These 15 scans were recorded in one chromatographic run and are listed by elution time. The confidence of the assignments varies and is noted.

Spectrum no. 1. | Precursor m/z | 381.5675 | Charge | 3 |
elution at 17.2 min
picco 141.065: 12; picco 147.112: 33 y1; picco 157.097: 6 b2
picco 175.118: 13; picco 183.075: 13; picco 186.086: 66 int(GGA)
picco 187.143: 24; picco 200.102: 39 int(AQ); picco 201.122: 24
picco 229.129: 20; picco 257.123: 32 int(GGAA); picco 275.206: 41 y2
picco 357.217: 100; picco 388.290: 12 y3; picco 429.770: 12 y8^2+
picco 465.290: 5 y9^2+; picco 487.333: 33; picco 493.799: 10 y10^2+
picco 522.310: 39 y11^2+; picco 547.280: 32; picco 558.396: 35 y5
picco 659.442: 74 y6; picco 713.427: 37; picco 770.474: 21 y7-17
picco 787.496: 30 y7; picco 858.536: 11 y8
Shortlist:
1. VGGAAQTGLIKK [0.99]
Precursor error: -1.1 ppm | Residues the ladder does not order: G8-L9

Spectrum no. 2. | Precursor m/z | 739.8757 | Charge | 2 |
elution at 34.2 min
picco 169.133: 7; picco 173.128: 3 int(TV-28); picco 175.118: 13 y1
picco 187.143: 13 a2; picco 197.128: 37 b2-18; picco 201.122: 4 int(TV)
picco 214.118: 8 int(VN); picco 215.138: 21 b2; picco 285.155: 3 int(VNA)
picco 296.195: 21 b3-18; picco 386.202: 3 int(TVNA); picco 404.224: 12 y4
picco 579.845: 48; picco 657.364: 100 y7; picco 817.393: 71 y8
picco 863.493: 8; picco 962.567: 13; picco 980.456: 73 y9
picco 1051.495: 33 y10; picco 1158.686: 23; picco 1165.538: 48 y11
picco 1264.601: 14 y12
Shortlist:
1. ITVNAYC(+57.02)PGVAGTR [0.99]
Precursor error: +1.4 ppm | Residues the ladder does not order: I1-T2, P8-V10, A11-T13

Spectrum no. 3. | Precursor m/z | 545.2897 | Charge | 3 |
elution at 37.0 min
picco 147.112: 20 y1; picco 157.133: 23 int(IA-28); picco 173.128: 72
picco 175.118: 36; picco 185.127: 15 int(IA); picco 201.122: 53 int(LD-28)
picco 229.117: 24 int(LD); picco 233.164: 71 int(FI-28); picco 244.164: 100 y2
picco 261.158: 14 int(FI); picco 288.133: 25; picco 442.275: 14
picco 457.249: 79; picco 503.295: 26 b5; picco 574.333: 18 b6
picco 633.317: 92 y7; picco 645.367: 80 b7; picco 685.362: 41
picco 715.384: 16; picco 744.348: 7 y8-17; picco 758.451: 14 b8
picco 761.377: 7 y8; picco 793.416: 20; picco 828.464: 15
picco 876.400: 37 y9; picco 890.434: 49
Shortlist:
1. GKGFIAALDQSGGSTPK [0.99]
Precursor error: +0.1 ppm | Residues the ladder does not order: G1-I5, S11-T15

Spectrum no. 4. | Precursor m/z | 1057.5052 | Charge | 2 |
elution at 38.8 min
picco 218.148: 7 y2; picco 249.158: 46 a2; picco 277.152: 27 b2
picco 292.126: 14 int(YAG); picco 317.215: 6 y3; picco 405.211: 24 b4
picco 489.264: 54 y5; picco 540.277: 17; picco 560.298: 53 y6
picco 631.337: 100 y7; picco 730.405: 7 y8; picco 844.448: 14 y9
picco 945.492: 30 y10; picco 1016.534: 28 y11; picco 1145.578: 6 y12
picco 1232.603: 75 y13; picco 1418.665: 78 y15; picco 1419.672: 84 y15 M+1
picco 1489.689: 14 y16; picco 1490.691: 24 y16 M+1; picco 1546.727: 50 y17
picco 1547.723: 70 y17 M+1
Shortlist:
1. LYAGYGAGESEATNVAAGDVAK [0.99]
Precursor error: -0.3 ppm | Residues the ladder does not order: L1-Y2, A3-G4, G8-E9, G18-D19, A21-K22

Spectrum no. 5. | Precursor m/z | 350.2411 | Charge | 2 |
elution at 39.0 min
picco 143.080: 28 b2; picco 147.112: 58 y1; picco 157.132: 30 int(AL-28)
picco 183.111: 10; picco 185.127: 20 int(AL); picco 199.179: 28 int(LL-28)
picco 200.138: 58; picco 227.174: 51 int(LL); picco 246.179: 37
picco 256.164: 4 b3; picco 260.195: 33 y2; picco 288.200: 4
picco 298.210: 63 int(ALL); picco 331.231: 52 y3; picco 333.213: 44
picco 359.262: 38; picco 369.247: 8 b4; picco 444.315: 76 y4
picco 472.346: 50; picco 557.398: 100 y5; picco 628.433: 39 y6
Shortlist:
1. AALLALK [0.50]
2. AAILALK [0.50]

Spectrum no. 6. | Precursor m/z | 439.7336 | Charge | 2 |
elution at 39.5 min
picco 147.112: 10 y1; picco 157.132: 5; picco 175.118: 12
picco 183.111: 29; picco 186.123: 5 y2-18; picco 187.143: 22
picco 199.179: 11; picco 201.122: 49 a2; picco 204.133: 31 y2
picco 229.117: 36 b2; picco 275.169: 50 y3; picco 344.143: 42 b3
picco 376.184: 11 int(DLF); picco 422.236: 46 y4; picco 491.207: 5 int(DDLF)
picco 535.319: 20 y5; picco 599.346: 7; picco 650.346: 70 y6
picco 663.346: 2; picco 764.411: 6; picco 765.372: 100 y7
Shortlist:
1. LDDLFAGK [0.99]
Precursor error: -2.1 ppm | Residues the ladder does not order: none

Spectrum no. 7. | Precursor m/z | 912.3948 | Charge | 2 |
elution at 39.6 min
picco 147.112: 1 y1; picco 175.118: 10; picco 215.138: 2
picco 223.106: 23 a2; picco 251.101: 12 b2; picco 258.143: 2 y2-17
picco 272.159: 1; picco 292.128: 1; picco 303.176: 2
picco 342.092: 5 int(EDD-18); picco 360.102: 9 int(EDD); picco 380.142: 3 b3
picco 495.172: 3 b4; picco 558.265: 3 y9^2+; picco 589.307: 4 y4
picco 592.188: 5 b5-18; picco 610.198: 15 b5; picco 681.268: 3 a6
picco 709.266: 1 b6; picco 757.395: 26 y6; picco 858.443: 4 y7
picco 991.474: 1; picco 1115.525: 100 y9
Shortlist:
1. SYEDDVPC(+57.02)TPAWQQK [0.90]
Precursor error: -4.5 ppm | Residues the ladder does not order: S1-Y2, P7-C8, P10-A11, W12-Q14

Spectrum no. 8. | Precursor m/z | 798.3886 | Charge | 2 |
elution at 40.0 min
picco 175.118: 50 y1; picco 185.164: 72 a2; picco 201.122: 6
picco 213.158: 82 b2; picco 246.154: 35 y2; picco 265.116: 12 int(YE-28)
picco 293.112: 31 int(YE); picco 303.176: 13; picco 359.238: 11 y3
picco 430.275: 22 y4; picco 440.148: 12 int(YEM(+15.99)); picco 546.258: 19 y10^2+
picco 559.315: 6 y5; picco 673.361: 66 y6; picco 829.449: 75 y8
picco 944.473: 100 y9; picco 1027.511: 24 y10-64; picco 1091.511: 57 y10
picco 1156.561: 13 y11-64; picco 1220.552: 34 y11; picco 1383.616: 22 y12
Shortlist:
1. VLYEM(+15.99)DGVNEALAR [0.99]
Precursor error: -2.2 ppm | Residues the ladder does not order: V1-L2, G7-V8

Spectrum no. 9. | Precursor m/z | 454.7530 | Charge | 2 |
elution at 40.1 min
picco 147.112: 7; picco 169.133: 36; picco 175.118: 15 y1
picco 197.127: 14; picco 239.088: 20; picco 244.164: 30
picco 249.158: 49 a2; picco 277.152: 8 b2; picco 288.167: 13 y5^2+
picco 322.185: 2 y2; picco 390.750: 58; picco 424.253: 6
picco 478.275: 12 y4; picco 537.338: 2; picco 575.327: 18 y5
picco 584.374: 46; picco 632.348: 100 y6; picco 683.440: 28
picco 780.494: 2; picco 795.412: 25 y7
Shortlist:
1. LYGPGVFR [0.99]
Precursor error: -0.2 ppm | Residues the ladder does not order: G5-V6

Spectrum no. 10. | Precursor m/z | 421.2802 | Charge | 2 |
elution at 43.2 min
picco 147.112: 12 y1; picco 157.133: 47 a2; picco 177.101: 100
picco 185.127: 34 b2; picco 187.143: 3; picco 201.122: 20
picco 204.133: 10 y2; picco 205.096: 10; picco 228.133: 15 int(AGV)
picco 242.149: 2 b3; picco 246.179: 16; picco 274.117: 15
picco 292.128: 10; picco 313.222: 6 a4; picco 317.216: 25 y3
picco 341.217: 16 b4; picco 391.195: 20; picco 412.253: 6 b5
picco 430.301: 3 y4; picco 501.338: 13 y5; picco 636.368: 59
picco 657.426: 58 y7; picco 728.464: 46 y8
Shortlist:
1. IAGVAILGK [0.99]
Precursor error: +3.0 ppm | Residues the ladder does not order: none

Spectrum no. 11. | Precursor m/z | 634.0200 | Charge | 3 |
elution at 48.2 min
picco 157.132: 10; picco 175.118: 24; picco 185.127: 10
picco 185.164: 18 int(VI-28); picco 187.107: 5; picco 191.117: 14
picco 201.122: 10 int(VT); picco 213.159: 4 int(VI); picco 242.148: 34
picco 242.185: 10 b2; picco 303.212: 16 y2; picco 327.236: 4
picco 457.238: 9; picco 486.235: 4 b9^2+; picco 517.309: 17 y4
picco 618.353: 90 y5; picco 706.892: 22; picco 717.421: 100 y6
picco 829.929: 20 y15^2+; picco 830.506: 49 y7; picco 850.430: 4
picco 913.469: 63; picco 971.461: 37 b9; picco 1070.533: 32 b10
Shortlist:
1. LKEGDEVEAVIVTVDRK [0.90]
Precursor error: +3.6 ppm | Residues the ladder does not order: L1-K2, E3-A9, V14-D15, R16-K17

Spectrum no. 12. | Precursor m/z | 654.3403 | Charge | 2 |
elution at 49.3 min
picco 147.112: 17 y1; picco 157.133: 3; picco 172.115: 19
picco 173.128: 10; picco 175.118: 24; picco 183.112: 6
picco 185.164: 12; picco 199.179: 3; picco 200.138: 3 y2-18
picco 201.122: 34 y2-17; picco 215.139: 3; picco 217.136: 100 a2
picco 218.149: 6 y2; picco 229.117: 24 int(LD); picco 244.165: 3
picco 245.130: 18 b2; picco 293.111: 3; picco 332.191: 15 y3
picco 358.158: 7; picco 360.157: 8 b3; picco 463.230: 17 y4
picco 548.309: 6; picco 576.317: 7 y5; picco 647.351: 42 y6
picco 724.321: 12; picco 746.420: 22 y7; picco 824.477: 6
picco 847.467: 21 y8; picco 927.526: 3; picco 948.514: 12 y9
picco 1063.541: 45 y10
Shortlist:
1. MLDTTVALMNAK [0.99]
Precursor error: +2.7 ppm | Residues the ladder does not order: M1-L2

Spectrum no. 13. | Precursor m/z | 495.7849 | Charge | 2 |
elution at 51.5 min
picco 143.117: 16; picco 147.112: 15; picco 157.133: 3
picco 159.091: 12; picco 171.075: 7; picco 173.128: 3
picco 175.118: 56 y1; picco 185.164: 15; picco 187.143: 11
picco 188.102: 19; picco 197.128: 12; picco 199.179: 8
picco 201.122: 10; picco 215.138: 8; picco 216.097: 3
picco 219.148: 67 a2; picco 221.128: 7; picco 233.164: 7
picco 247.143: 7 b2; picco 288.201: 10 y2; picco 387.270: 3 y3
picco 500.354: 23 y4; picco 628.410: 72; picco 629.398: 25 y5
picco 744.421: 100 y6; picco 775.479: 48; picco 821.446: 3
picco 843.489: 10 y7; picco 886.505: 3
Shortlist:
1. FVDELVLR [0.99]
Precursor error: +0.7 ppm | Residues the ladder does not order: none

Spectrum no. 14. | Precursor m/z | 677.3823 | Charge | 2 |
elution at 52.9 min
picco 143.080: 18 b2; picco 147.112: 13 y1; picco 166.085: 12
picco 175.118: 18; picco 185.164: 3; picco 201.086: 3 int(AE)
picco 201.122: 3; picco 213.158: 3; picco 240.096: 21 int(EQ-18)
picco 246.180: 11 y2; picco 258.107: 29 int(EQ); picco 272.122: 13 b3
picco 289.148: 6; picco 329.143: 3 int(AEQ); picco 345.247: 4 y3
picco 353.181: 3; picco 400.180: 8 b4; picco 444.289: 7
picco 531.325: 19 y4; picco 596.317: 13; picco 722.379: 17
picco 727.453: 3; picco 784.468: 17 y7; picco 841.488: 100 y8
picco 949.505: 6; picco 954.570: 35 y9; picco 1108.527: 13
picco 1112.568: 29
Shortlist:
1. AAEQLGGPVWVVK [0.99]
Precursor error: +3.6 ppm | Residues the ladder does not order: G7-V9

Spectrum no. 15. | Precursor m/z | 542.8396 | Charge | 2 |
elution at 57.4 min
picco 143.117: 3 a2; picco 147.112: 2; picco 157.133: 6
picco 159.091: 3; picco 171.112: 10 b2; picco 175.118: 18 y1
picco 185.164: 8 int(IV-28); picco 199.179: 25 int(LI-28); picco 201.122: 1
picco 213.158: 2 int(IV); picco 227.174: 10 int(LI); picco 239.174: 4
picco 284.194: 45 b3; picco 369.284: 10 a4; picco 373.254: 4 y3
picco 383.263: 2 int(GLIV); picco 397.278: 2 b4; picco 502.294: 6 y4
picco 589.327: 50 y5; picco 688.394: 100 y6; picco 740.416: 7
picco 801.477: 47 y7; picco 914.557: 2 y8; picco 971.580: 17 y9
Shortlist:
1. LGLIVSEVVR [0.99]
Precursor error: -0.5 ppm | Residues the ladder does not order: none

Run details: The protein sample was treated with trypsin for digestion. Recorded on Q Exactive.